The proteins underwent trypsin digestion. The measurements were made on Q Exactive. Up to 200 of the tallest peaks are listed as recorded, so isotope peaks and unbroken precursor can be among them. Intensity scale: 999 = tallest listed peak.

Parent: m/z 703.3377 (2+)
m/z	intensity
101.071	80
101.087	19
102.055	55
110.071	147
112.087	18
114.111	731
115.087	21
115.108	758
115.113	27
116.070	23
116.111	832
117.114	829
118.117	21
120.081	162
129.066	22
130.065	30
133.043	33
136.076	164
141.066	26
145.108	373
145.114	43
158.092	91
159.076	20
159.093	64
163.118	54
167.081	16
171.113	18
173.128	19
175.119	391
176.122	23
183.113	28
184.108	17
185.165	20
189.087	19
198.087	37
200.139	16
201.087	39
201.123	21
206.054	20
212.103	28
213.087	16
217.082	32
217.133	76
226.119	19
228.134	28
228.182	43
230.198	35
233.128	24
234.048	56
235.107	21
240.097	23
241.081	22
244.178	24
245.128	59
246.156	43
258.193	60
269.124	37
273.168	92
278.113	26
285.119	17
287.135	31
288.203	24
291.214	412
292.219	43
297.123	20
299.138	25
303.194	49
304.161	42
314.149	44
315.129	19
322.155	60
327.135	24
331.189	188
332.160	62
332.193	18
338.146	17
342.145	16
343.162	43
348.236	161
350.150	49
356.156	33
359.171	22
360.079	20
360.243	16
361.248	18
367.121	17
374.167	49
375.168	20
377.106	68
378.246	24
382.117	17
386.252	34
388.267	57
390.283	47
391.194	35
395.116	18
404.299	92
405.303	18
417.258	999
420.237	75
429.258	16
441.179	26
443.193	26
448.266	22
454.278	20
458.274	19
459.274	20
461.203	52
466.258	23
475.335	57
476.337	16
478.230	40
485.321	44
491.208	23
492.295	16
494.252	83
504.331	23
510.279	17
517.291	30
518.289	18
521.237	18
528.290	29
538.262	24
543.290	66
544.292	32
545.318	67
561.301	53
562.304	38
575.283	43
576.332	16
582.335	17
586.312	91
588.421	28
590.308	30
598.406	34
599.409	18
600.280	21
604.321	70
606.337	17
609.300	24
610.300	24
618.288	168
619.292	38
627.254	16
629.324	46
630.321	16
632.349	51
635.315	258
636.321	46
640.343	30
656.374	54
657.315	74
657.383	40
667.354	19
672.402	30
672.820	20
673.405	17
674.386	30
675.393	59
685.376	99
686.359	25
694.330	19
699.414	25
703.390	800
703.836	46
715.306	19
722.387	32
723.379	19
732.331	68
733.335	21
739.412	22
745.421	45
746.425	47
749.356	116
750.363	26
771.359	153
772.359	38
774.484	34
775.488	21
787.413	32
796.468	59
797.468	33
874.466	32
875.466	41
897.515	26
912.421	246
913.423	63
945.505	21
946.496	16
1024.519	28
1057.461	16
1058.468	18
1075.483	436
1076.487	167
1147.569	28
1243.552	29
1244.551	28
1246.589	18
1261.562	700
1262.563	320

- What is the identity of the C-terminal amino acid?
  That is arginine (R).

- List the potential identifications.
  [iTRAQ4plex]-WYYNPFSER
How sure: 99%
Runners-up: -

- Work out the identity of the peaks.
  102.055 [imm E], 112.087 [imm R-NH3], 114.111 [reporter], 115.108 [reporter], 115.113 [reporter], 116.111 [reporter], 117.114 [reporter], 118.117 [reporter M+1], 120.081 [imm F], 136.076 [imm Y], 145.108 [tag ion], 158.092 [y1-NH3], 159.093 [imm W], 175.119 [y1], 176.122 [y1 M+1], 287.135 [y2-NH3], 303.194 [a1], 304.161 [y2], 314.149 [int(PFS-H2O)], 331.189 [b1], 332.160 [int(PFS)], 332.193 [b1 M+1], 359.171 [int(NPF)], 374.167 [y3-NH3], 375.168 [int(YNP)], 391.194 [y3], 441.179 [int(YYN)], 461.203 [int(PFSE)], 466.258 [a2], 494.252 [b2], 521.237 [y4-NH3], 538.262 [y4], 618.288 [y5-NH3], 619.292 [y5-NH3 M+1], 629.324 [a3], 635.315 [y5], 636.321 [y5 M+1], 657.315 [b3], 694.330 [parent-H2O 2+], 732.331 [y6-NH3], 733.335 [y6-NH3 M+1], 749.356 [y6], 750.363 [y6 M+1], 771.359 [b4], 772.359 [b4 M+1], 912.421 [y7], 913.423 [y7 M+1], 1075.483 [y8], 1076.487 [y8 M+1]

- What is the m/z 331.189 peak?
  The peak at m/z 331.189 is the ion b1, which here means the first residue (W), charge 1+.

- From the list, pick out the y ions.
  y1, y2, y3, y4, y5, y6, y7 and y8.

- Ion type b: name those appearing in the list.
  b1, b2, b3 and b4.

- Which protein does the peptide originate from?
  Kunitz-type protease inhibitor 1 (Spint1, Q9R097), residues 385 to 393.